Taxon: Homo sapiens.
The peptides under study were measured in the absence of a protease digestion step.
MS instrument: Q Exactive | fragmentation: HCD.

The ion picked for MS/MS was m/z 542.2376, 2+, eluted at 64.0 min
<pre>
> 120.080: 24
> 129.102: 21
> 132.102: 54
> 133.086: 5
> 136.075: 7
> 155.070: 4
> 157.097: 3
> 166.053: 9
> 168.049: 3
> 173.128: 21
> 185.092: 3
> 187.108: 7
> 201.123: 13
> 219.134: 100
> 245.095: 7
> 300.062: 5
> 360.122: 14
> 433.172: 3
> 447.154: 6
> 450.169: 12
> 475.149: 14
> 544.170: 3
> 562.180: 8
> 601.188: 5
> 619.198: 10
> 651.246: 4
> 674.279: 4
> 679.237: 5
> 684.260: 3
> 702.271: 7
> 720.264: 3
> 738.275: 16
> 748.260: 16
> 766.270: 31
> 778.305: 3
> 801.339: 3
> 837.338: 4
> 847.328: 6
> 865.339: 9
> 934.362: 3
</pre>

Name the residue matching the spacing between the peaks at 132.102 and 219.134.
A residue mass of 87.032, that of serine (S), matches the observed gap of 87.032.

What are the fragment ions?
{"132.102": "y1 +L", "219.134": "y2 +S", "185.092": "b2 +SP", "447.154": "b4 +M(ox)D", "562.180": "b5 +D", "619.198": "b6 +G", "766.270": "b7 +F", "865.339": "b8 +V", "201.123": "y2-H2O", "544.170": "b5-H2O", "601.188": "b6-H2O", "702.271": "b7-CH4SO", "748.260": "b7-H2O", "801.339": "b8-CH4SO", "847.328": "b8-H2O", "934.362": "b9-H2O", "157.097": "a2", "738.275": "a7", "837.338": "a8", "187.108": "int(VS)", "245.095": "int(PM(ox))", "360.122": "int(PM(ox)D)", "475.149": "int(PM(ox)DD)", "679.237": "int(PM(ox)DDGF)", "120.080": "imm(F)"}

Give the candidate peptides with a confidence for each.
SPM(ox)DDGFVSL
ID confidence: 99%

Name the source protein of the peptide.
Protein farnesyltransferase/geranylgeranyltransferase type-1 subunit alpha (FNTA, P49354), residues 49 to 58.

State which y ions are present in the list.
y1 and y2.

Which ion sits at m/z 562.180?
m/z 562.180 is labelled b5, which refers to the first 5 residues (SPMDD), charge 1+.